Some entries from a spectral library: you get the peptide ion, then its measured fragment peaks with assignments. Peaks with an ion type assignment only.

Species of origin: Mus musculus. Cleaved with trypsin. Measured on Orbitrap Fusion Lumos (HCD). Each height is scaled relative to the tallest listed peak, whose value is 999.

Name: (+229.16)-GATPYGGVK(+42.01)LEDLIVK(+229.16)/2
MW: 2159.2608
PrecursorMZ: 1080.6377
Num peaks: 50
136.076 68 imm. Y
230.170 905 cleaved tag
256.202 49 int(K(+42.01)L-CO)
259.197 50 a1
284.197 78 int(K(+42.01)L)
287.192 238 b1
327.203 79 int(GVK(+42.01))
330.234 382 a2
358.161 77 int(LED)
358.229 658 b2
375.166 97 int(PYGG)
376.276 953 y1
384.224 98 int(GGVK(+42.01))
431.282 466 a3
441.266 101 b3-H2O
459.277 999 b3
474.235 103 int(PYGGV)
475.344 645 y2
512.304 56 int(VK(+42.01)LE)
528.267 109 int(K(+42.01)LED)
551.808 56 b9²⁺
588.428 313 y3
644.340 135 int(PYGGVK(+42.01))
691.398 238 a5
701.512 477 y4
719.392 277 b5
776.413 197 b6
805.439 47 a7
816.538 212 y5
833.435 328 b7
904.508 253 a8
932.504 398 b8
945.581 225 y6
1058.666 196 y7
1072.132 144 precursor-NH3²⁺
1074.614 58 a9
1075.617 68 a9+i
1102.608 344 b9
1103.612 370 b9+i
1215.690 112 b10
1228.770 153 y8
1229.774 193 y8+i
1344.734 86 b11
1441.881 87 y11
1459.761 330 b12
1544.856 49 a13
1545.864 75 a13+i
1572.844 131 b13
1685.932 46 b14
1701.996 58 y13
Reliability: fairly confident

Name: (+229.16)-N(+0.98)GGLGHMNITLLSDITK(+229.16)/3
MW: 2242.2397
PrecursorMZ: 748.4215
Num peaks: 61
187.144 32 int(IT-CO)
200.139 28 int(NI-CO)
201.123 18 int(LS)
215.139 35 int(IT)
228.134 26 int(NI)
230.170 268 cleaved tag
246.090 52 int(MN)
269.106 19 int(HM)
311.171 31 int(NIT-H2O)
316.151 31 int(LSD)
329.182 16 int(NIT)
345.197 345 b1
359.175 16 int(MNI)
376.276 323 y1
383.150 36 int(HMN)
383.706 937 b6²⁺
440.221 26 b7-H2O²⁺
442.212 27 b3-NH3
442.266 17 int(NITL)
449.226 270 b7²⁺
459.240 55 b3
477.323 468 y2
497.243 54 b8-H2O²⁺
497.744 64 b8-H2O²⁺+i
506.248 999 b8²⁺
544.329 102 a4
553.784 22 b9-H2O²⁺
554.285 30 b9-H2O²⁺+i
562.790 182 b9²⁺
563.291 200 b9²⁺+i
572.324 182 b4
590.408 414 y3
601.351 37 a5
604.309 442 b10-H2O²⁺
604.810 523 b10-H2O²⁺+i
613.314 79 b10²⁺
613.815 104 b10²⁺+i
629.346 991 b5
660.850 33 b11-H2O²⁺
661.349 47 b11-H2O²⁺+i
669.856 27 b11²⁺
705.434 263 y4
738.409 125 a6
766.405 340 b6
774.456 36 y5-H2O
792.466 661 y5
869.450 24 a7
887.539 35 y6-H2O
897.445 76 b7
905.550 467 y6
1011.487 70 b8
1018.634 201 y7
1096.573 16 a9
1101.672 27 y8-H2O
1119.682 249 y8
1124.572 21 b9
1232.768 44 y9
1233.769 49 y9+i
1329.791 19 y10-NH3
1346.809 41 y10
1347.810 45 y10+i
Reliability: confident

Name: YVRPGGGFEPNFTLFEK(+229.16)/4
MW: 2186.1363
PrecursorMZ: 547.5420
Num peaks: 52
120.081 999 imm. F
136.076 213 imm. Y
184.108 60 int(PN-CO)
209.092 39 int(EP-H2O)
212.103 318 int(PN)
227.102 26 int(EP)
230.170 147 cleaved tag
231.113 36 int(FT-H2O)
234.124 15 int(NF-CO)
235.144 115 a2
249.123 68 int(FT)
262.119 21 int(NF)
263.139 31 b2
269.124 17 int(PGGG)
277.118 40 int(FE)
326.697 20 y3²⁺
359.172 68 int(PNF)
376.276 585 y1
391.246 16 a3
416.193 34 int(PGGGF)
417.717 40 b8²⁺
419.240 138 b3
460.218 19 int(PNFT)
473.233 16 b9-H2O²⁺
482.238 48 b9²⁺
487.308 118 y2-H2O
505.318 747 y2
530.763 22 b10²⁺
545.236 61 int(PGGGFE)
573.312 14 b5
587.786 43 b11²⁺
602.340 17 a6
630.336 46 b6
634.376 25 y3-H2O
652.387 897 y3
659.362 49 a7
661.319 24 b12²⁺
687.357 238 b7
765.470 299 y4
806.430 279 a8
834.425 272 b8
866.517 85 y5
935.472 437 a9
945.455 16 b9-H2O
946.443 18 b9-NH3
963.467 849 b9
1013.585 19 y6
1146.567 69 a11
1156.555 19 b11-H2O
1157.542 17 b11-NH3
1174.562 186 b11
1404.668 33 b13-H2O
Reliability: confident

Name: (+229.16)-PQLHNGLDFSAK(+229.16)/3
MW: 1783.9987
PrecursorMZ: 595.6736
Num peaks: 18
120.081 166 imm. F
230.170 999 cleaved tag
353.216 172 b4²⁺
376.276 772 y1
410.237 331 b5²⁺
438.748 511 b6²⁺
447.313 285 y2
455.282 417 b2
534.345 483 y3
540.371 294 a3
544.290 192 b8-NH3²⁺
552.804 219 b8²⁺
568.365 792 b3
677.428 90 a4
681.413 402 y4
705.424 211 b4
796.439 430 y5
966.543 159 y7
Reliability: confident